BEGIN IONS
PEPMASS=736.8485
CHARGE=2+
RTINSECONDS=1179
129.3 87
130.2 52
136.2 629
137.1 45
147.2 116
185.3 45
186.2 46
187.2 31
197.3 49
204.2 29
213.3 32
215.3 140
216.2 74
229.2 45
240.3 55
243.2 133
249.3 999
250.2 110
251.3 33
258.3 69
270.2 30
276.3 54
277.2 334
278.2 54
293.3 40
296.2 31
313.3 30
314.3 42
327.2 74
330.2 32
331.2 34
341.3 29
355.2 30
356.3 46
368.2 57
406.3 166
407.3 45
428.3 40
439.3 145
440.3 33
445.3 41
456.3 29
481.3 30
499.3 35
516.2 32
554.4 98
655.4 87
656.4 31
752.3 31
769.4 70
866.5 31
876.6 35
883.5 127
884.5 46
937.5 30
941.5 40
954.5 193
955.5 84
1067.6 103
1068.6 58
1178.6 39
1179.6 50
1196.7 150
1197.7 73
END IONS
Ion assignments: y1-H2O at 129.3; y1 at 147.2; a2 at 249.3; y2-H2O at 258.3; y2 at 276.3; b2 at 277.2; b3 at 406.3; b3 isotope at 407.3; y3 at 439.3; y3 isotope at 440.3; y4 at 554.4; y5 at 655.4; y5 isotope at 656.4; y6 at 769.4; y7-NH3 at 866.5; y7 at 883.5; y7 isotope at 884.5; y8-NH3 at 937.5; y8 at 954.5; y8 isotope at 955.5; y9 at 1067.6; y9 isotope at 1068.6; y10-H2O at 1178.6; y10 at 1196.7; b10 at 1197.7
First choice: YIELANNTDYEK
Match confidence: 99%
Modifications: none
Theoretical neutral mass: 1471.6831 Da
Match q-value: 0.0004
Source protein: Glutamic acid-rich protein-like (LOC113218556, A0A7M7MK91)
Residues: 405-416
Order not fixed by the main ion series: Y1-I2

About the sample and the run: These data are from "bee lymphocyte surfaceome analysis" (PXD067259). The material is from Apis mellifera. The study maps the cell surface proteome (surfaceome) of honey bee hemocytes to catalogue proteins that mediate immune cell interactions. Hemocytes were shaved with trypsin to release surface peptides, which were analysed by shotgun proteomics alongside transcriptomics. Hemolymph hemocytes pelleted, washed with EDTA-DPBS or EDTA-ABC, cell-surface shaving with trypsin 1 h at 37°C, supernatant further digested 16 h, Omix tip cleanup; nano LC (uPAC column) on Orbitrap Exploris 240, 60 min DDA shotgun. Sample details: material: hemocytes; extract: cell-surface tryptic shaving peptides. enzyme=trypsin. MS instrument: Orbitrap Exploris 240 | fragmentation: HCD. The fragment scans are low resolution (about ±0.5 m/z).